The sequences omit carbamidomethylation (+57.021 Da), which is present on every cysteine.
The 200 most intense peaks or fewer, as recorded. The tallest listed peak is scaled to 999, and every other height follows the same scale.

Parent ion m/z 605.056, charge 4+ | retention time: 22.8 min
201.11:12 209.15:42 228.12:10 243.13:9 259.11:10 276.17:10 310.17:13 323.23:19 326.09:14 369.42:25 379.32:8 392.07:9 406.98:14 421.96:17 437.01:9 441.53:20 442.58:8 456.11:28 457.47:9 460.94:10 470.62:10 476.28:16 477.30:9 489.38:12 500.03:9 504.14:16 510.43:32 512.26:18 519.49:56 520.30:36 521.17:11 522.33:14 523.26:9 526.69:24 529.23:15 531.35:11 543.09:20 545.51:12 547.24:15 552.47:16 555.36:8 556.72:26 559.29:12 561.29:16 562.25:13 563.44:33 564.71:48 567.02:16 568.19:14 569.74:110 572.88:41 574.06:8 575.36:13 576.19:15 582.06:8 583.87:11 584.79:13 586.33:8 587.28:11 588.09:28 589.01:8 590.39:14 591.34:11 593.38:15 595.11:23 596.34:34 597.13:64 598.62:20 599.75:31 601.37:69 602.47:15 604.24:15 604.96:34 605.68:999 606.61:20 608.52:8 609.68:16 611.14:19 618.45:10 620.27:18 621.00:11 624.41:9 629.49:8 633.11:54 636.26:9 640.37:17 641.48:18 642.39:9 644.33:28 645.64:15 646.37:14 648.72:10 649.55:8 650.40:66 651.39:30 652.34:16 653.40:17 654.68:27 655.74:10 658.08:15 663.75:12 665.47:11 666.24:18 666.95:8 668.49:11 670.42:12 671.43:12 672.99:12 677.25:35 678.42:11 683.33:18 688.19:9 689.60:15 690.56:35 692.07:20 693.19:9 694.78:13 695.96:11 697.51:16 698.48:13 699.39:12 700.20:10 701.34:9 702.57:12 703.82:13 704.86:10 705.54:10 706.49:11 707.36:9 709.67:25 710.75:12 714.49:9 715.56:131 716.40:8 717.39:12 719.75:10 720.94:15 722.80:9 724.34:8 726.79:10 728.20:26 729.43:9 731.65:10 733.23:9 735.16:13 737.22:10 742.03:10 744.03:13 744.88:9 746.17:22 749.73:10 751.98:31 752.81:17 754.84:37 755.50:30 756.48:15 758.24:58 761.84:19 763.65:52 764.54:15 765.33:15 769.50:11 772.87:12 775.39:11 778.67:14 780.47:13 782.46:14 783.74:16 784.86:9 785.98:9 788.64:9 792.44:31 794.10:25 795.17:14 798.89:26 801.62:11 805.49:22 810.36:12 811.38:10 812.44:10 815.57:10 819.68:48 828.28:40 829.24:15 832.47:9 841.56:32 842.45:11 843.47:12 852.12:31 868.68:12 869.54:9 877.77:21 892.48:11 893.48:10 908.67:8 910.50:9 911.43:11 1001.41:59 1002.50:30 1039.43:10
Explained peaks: b2 209.15, y4 476.28, y5 563.44, b10^2+ 569.74, y6 650.40, y6 isotope 651.39, b15^2+ 828.28, y16^2+ 877.77, y8 892.48, b8 910.50
Putative peptide: AHRGELFVQVTSAEELSSSNQK
P(correct): 98%
Could also be: none
Monoisotopic mass: 2416.1983 Da
Bond coverage: 9 of 21
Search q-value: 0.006
From protein: Oligomycin sensitivity conferral protein (atp-3, Q7JNG1)
Location: 149-170
Taxon: Caenorhabditis elegans
Measured neutral mass: 2416.195 Da
Order not fixed by the main ion series: A1-H2, R3-L6, F7-V8, Q9-V10, T11-E14, S19-K22

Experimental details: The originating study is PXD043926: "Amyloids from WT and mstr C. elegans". Sample origin: Caenorhabditis elegans. Sample details: strain: N2; genotype: wild type; material: whole worms; time: young adult; extract: amyloid enrichment (water-recovered, NaCl-precipitated insoluble fraction). Peptides were generated by digestion with trypsin. Spectra from Orbitrap Fusion Lumos, fragmentation method HCD. Expect fragment mass errors of up to 0.5 m/z.